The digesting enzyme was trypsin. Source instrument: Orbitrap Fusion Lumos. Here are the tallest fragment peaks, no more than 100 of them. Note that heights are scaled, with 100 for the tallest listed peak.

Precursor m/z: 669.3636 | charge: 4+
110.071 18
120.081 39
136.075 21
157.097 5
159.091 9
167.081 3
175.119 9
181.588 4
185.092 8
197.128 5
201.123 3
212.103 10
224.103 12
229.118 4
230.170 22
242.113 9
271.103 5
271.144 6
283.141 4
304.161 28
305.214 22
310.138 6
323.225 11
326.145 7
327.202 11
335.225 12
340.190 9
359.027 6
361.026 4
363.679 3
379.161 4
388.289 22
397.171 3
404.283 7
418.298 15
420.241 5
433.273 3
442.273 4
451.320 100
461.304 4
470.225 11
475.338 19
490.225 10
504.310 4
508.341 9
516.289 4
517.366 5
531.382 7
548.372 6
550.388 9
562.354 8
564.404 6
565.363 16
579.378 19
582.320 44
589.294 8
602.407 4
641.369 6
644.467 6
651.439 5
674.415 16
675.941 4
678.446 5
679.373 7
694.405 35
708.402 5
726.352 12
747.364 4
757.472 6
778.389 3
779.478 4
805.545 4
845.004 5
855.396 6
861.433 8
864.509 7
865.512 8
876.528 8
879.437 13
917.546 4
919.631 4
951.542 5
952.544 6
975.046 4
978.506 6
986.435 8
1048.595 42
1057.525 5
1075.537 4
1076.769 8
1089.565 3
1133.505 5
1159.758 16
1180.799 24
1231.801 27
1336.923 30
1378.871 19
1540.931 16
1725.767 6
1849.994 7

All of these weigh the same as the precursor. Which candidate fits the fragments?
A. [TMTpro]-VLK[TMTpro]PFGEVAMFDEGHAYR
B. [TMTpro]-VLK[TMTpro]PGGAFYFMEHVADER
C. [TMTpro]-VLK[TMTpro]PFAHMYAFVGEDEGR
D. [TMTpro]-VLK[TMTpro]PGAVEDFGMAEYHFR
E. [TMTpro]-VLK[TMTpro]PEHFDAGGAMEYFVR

Candidate B: [TMTpro]-VLK[TMTpro]PGGAFYFMEHVADER.

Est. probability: 0.99
Matched peaks:
110.071	immonium H
120.081	immonium F
136.075	immonium Y
175.119	y1
212.103	int PGG
283.141	int PGGA
304.161	y2
305.214	whole tag
363.679	y6++
404.283	b1
475.338	b3++
490.225	y4
517.366	b2
589.294	y5
726.352	y6
845.004	b10++
855.396	y7
975.046	b12++
986.435	y8
1133.505	y9
1231.801	b7
1378.871	b8
1725.767	y15